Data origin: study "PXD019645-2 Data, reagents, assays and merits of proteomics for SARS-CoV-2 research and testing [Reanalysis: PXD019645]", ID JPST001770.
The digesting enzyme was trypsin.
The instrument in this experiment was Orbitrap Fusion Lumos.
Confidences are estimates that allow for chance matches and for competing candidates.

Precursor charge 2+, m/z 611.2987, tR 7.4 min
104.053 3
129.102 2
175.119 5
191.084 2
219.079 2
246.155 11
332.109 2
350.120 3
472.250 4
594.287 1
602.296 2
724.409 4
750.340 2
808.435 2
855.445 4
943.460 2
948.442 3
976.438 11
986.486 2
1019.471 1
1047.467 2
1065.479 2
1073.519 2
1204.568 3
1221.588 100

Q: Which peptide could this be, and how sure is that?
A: MSMMIRPEAR [99%]

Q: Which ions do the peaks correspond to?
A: 175.119 is y1 | 246.155 is y2 | 472.250 is y4 | 219.079 is b2 | 350.120 is b3 | 750.340 is b6 | 976.438 is b8 | 1047.467 is b9 | 724.409 is y6-NH3 | 855.445 is y7-NH3 | 986.486 is y8-NH3 | 1073.519 is y9-NH3 | 332.109 is b3-H2O | 191.084 is a2 | 948.442 is a8 | 602.296 is prec-H2O^2+ | 1221.588 is prec | 104.053 is imm. M

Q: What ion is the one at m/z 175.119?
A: The signal at m/z 175.119 corresponds to y1, namely the last residue (R), charge 1+.

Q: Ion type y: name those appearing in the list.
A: y1, y2 and y4.

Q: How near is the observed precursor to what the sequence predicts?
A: The deviation from the calculated m/z of 611.2987 is 0.0 ppm.

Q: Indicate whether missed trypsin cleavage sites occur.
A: No site was missed.